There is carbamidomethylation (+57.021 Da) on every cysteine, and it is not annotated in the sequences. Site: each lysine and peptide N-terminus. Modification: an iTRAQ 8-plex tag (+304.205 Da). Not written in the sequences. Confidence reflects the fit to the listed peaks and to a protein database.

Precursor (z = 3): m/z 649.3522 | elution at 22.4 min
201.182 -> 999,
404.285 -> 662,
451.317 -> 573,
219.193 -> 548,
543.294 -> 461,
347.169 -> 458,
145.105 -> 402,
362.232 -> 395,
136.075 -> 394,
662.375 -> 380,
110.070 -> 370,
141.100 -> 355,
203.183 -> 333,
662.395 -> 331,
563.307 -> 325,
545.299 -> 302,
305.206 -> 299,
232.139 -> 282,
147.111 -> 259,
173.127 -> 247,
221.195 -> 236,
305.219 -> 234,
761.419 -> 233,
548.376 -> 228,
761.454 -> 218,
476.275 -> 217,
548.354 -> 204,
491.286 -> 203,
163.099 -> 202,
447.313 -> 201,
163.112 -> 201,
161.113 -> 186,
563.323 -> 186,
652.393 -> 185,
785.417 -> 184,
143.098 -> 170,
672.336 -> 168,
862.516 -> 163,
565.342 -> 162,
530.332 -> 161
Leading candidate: GNSVVTVEALEPVN[+0.9840]RG, 0.98
Modified residues: deamidation on N14
Theoretical neutral mass: 1945.0423 Da
Share of listed intensity explained: 28%
Source protein: Small nuclear ribonucleoprotein G (Ahy_A06g030616, A0A445CWU1)
Organism: Arachis hypogaea
Measured neutral mass: 1945.035 Da
Residues whose order the peaks leave open: T6-A9, P12-V13, R15-G16
Fragment assignments:
y5: 543.294
y3: 347.169
b1: 362.232
b4: 662.375
b3: 563.307
b3-H2O: 545.299
y2: 232.139
b5: 761.454
b2: 476.275
y7: 785.417
y6: 672.336

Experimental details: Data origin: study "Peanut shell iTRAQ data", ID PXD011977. Sample from Arachis hypogaea. Sample details: run type: fraction series; material: shell; extract: high-pH reversed-phase peptide fraction; itraq channels: mixed treatment conditions. The enzyme used for digestion was trypsin. Run on TripleTOF 5600.